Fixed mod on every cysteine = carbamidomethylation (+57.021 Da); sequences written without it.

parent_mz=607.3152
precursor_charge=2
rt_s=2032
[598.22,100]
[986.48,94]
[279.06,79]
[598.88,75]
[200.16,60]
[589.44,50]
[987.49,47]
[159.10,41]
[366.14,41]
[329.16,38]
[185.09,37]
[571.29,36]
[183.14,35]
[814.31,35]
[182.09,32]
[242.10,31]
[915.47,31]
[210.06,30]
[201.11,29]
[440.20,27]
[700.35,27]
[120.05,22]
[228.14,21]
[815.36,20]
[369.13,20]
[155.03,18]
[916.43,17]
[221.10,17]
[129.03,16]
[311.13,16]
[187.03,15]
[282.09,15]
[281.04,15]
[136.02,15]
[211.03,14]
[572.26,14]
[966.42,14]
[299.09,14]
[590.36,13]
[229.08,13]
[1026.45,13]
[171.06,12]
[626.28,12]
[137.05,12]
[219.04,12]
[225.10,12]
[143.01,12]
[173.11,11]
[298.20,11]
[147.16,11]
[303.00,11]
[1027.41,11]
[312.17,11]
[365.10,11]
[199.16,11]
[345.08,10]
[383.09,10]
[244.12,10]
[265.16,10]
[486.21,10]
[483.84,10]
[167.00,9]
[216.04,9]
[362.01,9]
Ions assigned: 185.09: y1 +R[Label:13C(6)15N(4)], 298.20: y2 +L, 369.13: y3 +A, 440.20: y4 +A, 571.29: y5 +M, 700.35: y6 +E, 814.31: y7 +N, 915.47: y8 +T, 986.48: y9 +A, 228.14: b2 +QV, 299.09: b3 +A, 167.00: y1-H2O, 210.06: b2-H2O, 281.04: b3-H2O, 282.09: b3-NH3, 383.09: b4-NH3, 626.28: b6-NH3, 200.16: a2, 486.21: a5, 598.22: prec-H2O 2+, 572.26: y5 isotope, 815.36: y7 isotope, 987.49: y9 isotope
Candidate: QVATNEMAALR[Label:13C(6)15N(4)], probability 0.99
Molecular formula: C43[13C]6H86N12[15N]4O17S; Calculated monoisotopic mass: 1212.6160 Da; Bond coverage: 9 of 10; From protein: Multiple RNA-binding domain-containing protein 1 (MRD1, Q06106); Protein positions: 859-869; Residues whose order the peaks leave open: Q1-V2

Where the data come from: The specimen is from Saccharomyces cerevisiae. The sample: material: chromatin fraction. Digestion: trypsin. Spectra were acquired by HCD fragmentation; the instrument was Orbitrap Fusion. The fragment scans are low resolution (about ±0.5 m/z).